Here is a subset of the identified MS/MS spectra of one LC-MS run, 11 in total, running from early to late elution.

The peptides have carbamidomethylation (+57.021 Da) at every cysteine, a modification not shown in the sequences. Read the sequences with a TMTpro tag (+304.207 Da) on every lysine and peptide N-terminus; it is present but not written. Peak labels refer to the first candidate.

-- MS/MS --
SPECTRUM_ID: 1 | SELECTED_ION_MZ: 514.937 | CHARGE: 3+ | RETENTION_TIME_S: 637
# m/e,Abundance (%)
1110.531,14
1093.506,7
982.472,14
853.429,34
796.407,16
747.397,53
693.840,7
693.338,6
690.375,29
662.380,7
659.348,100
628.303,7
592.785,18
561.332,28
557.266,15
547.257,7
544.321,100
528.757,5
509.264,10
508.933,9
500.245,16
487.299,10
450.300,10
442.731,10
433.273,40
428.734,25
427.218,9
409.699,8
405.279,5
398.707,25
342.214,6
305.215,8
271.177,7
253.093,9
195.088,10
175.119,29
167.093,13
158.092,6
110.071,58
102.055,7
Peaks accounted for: [(102.055, "imm(E)"), (110.071, "imm(H)"), (158.092, "y1-17"), (167.093, "internal-GH-28"), (175.119, "y1"), (195.088, "internal-GH"), (253.093, "internal-HD"), (271.177, "y2-17"), (305.215, "cleaved tag"), (342.214, "y3-17"), (398.707, "y8(2+)"), (405.279, "a1"), (427.218, "y9(2+)"), (433.273, "b1"), (442.731, "b5(2+)"), (487.299, "y5"), (500.245, "b6(2+)"), (508.933, "prec-18(3+)"), (509.264, "prec-17(3+)"), (528.757, "b7(2+)"), (544.321, "y6"), (547.257, "y11-17(2+)"), (557.266, "b8(2+)"), (561.332, "b2"), (592.785, "b9(2+)"), (628.303, "b10(2+)"), (659.348, "y7"), (662.380, "a3"), (690.375, "b3"), (747.397, "b4"), (796.407, "y8"), (853.429, "y9"), (982.472, "y10"), (1093.506, "y11-17"), (1110.531, "y11")]
Proposed peptides:
  QQEGHDGGAALR (99%)
PTMs: only the fixed ones; Explained intensity: 93%; Organism: Mus musculus

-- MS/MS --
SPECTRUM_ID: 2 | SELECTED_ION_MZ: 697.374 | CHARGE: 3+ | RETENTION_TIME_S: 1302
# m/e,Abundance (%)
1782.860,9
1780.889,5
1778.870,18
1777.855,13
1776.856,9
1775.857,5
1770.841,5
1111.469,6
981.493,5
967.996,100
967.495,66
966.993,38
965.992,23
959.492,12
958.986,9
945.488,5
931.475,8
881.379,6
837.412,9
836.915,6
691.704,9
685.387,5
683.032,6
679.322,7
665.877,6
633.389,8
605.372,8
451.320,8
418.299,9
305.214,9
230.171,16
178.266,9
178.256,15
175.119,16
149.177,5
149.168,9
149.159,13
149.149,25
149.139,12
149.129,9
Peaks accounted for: [(175.119, "y1"), (305.214, "cleaved tag"), (418.299, "b1"), (605.372, "b5(2+)"), (685.387, "b6(2+)"), (691.704, "prec-17(3+)"), (836.915, "y11(2+)"), (837.412, "y11(2+) iso1"), (881.379, "y7"), (1111.469, "y9")]
Proposed peptides:
  IKETECTSTQER (90%)
PTMs: only the fixed ones; Explained intensity: 15%; Organism: Mus musculus

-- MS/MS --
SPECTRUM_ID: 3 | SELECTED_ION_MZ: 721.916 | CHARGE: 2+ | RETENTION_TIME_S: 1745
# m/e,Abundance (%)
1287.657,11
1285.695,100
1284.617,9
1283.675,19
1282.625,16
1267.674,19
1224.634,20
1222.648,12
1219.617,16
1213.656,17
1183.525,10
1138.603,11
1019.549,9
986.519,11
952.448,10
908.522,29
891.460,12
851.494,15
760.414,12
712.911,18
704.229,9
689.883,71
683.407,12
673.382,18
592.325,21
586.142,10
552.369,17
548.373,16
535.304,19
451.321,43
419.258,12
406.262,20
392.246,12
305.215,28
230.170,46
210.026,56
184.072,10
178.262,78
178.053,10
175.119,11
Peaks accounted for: [(305.215, "cleaved tag"), (406.262, "b1"), (451.321, "y1"), (535.304, "b2"), (552.369, "y2"), (592.325, "b3"), (683.407, "y3"), (712.911, "prec-18(2+)"), (760.414, "b5"), (851.494, "y5"), (891.460, "b6"), (908.522, "y6"), (1019.549, "y7-18")]
Proposed peptides:
  TEGPAMTK (99%)
PTMs: only the fixed ones; Explained intensity: 28%; Organism: Mus musculus

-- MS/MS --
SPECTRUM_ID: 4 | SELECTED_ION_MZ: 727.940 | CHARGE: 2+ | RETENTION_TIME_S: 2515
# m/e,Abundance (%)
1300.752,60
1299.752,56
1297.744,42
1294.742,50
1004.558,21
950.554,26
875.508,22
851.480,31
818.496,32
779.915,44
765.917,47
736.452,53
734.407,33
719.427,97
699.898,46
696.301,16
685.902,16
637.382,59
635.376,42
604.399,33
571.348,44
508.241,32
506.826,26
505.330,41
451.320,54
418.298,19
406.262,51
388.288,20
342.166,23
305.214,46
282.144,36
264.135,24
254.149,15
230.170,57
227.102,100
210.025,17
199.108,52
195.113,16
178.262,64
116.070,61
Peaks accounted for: [(305.214, "cleaved tag"), (406.262, "b1"), (451.320, "y1"), (505.330, "b2"), (604.399, "b3"), (637.382, "y3"), (719.427, "b4"), (736.452, "y4"), (818.496, "b5"), (851.480, "y5"), (875.508, "b6"), (950.554, "y6"), (1004.558, "b7")]
Proposed peptides:
  TVVDVGEK (99%)
PTMs: only the fixed ones; Explained intensity: 35%; Organism: Mus musculus

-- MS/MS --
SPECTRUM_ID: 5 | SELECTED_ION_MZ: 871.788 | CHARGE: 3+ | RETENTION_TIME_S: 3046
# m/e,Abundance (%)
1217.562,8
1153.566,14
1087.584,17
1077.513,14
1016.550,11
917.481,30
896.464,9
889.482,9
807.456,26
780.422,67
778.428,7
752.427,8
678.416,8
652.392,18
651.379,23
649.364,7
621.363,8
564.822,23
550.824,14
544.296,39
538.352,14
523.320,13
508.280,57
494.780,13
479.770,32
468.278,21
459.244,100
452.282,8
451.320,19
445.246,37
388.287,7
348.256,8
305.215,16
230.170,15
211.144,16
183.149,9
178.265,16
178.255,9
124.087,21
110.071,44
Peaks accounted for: [(110.071, "imm(H)"), (183.149, "internal-PL-28"), (211.144, "internal-PL"), (305.215, "cleaved tag"), (451.320, "y1"), (452.282, "b1"), (459.244, "b5(2+)"), (523.320, "b2"), (538.352, "y2"), (544.296, "b7(2+)"), (649.364, "b9(2+)"), (651.379, "b3"), (652.392, "y3"), (752.427, "a4"), (780.422, "b4"), (889.482, "a5"), (896.464, "y5"), (917.481, "b5"), (1016.550, "b6"), (1087.584, "b7"), (1153.566, "y8-64"), (1217.562, "y8")]
Proposed peptides:
  FAQEHVAPLVSSM(+15.99)DENSK (99%)
PTMs: oxidation on M13; Explained intensity: 60%; Organism: Mus musculus

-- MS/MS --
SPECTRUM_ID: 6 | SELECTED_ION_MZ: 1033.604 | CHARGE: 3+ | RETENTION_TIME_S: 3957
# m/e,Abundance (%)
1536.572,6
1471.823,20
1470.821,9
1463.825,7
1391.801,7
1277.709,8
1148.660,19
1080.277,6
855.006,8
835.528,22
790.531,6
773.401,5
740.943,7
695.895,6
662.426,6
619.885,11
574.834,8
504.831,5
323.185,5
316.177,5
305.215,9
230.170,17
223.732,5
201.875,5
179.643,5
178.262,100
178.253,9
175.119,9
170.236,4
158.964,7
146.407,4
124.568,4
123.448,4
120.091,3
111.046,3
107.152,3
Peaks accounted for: [(175.119, "y1"), (305.215, "cleaved tag"), (574.834, "y7(2+)"), (619.885, "b6(2+)"), (695.895, "y9(2+)"), (740.943, "b8(2+)"), (835.528, "y4"), (855.006, "b10(2+)"), (1148.660, "y7"), (1277.709, "y8")]
Proposed peptides:
  TLTGKEIEIDIEPTDKVER (90%)
PTMs: only the fixed ones; Explained intensity: 29%; Organism: Mus musculus

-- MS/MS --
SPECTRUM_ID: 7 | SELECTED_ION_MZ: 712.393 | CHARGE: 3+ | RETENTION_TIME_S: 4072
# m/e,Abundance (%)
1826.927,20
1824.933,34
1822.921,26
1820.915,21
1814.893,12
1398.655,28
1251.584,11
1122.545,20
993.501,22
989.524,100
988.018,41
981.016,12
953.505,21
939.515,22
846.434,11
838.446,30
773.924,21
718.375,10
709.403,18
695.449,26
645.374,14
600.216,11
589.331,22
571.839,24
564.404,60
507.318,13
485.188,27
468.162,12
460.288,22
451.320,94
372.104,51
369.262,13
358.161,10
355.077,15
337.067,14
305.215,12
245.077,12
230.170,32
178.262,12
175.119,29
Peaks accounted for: [(175.119, "y1"), (305.215, "cleaved tag"), (369.262, "b1(2+)"), (460.288, "y4"), (507.318, "b3(2+)"), (571.839, "b4(2+)"), (589.331, "y5"), (645.374, "b5(2+)"), (709.403, "b6(2+)"), (718.375, "y6"), (773.924, "b7(2+)"), (838.446, "b8(2+)"), (846.434, "y7"), (993.501, "y8"), (1122.545, "y9"), (1251.584, "y10"), (1398.655, "y11")]
Proposed peptides:
  KFEEFQEELTAR (99%)
PTMs: only the fixed ones; Explained intensity: 32%; Organism: Mus musculus

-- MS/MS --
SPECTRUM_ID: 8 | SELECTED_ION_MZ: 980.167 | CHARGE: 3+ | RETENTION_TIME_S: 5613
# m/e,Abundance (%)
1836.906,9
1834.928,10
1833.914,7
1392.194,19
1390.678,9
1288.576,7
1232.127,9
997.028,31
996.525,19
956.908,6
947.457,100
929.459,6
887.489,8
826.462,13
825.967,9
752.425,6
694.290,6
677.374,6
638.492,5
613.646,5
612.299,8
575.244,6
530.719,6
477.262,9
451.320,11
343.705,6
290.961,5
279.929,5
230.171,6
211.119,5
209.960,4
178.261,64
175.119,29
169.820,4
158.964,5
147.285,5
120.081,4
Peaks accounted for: [(120.081, "imm(F)"), (175.119, "y1"), (477.262, "b2"), (677.374, "b4"), (752.425, "b11(2+)"), (825.967, "b12(2+)"), (826.462, "b12(2+) iso1"), (887.489, "b6-17"), (947.457, "y8"), (996.525, "b15(2+)"), (997.028, "b15(2+) iso1"), (1232.127, "b19(2+)"), (1288.576, "y11")]
Proposed peptides:
  GDTVARPLFLEFPEDPSTWSVDR (90%)
PTMs: only the fixed ones; Explained intensity: 53%; Organism: Mus musculus

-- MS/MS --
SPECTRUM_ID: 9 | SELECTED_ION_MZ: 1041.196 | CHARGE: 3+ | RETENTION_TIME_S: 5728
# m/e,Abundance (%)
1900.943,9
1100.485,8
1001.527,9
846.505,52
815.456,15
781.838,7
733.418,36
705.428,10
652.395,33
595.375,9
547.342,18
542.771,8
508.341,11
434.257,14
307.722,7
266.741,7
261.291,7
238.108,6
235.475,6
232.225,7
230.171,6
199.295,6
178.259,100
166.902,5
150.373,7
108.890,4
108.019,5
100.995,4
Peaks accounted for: [(434.257, "b1"), (508.341, "y2"), (547.342, "b2"), (595.375, "y3"), (652.395, "y4"), (705.428, "a3"), (733.418, "b3"), (815.456, "y5"), (846.505, "b4"), (1001.527, "y7")]
Proposed peptides:
  ELWIPFNSEDSQQLEDAYGSGK (90%)
PTMs: only the fixed ones; Explained intensity: 50%; Organism: Mus musculus

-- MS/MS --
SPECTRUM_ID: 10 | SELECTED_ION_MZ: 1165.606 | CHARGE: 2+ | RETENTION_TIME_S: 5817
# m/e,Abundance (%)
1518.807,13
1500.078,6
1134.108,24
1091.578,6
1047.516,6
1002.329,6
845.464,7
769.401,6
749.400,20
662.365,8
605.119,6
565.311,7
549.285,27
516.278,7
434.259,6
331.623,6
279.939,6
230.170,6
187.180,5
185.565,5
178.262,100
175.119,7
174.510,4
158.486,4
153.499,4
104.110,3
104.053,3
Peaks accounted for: [(104.053, "imm(M)"), (175.119, "y1"), (434.259, "b1"), (549.285, "b2"), (565.311, "y4"), (662.365, "b3"), (749.400, "b4")]
Proposed peptides:
  EDLSPFIIQM(+15.99)AAEYVQR (90%)
PTMs: oxidation on M10; Explained intensity: 26%; Organism: Mus musculus

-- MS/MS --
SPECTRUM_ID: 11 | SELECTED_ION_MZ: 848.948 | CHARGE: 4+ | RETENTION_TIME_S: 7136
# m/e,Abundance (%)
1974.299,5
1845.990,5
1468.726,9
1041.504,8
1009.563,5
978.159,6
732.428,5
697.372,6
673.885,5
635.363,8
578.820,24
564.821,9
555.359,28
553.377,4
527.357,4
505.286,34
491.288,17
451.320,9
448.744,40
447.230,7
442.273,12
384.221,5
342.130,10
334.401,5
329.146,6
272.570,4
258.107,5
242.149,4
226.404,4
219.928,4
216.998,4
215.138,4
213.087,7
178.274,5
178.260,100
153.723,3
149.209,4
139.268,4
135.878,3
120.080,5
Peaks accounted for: [(120.080, "imm(F)"), (213.087, "internal-PD"), (215.138, "internal-LT"), (242.149, "internal-QI"), (258.107, "internal-EQ"), (329.146, "internal-AEQ"), (342.130, "internal-PDE"), (384.221, "b4(2+)"), (442.273, "b1"), (447.230, "y4"), (448.744, "b5(2+)"), (505.286, "b6(2+)"), (527.357, "a2"), (555.359, "b2"), (578.820, "b7(2+)"), (635.363, "b8(2+)"), (697.372, "y6"), (1009.563, "b6"), (1041.504, "y9"), (1468.726, "y13")]
Proposed peptides:
  HIPDEIFLLTAEQIAQEVSEQHLSQGR (90%)
PTMs: only the fixed ones; Explained intensity: 53%; Organism: Mus musculus

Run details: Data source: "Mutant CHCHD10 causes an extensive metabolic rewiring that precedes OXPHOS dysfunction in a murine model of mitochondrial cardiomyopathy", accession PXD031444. The sample was sourced from Mus musculus. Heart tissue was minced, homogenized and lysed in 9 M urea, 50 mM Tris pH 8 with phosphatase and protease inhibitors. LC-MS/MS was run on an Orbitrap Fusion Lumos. Sample details: material: heart. Peptides were produced with trypsin as the protease. The mass spectrometer used was Orbitrap Fusion Lumos, with HCD as the fragmentation method.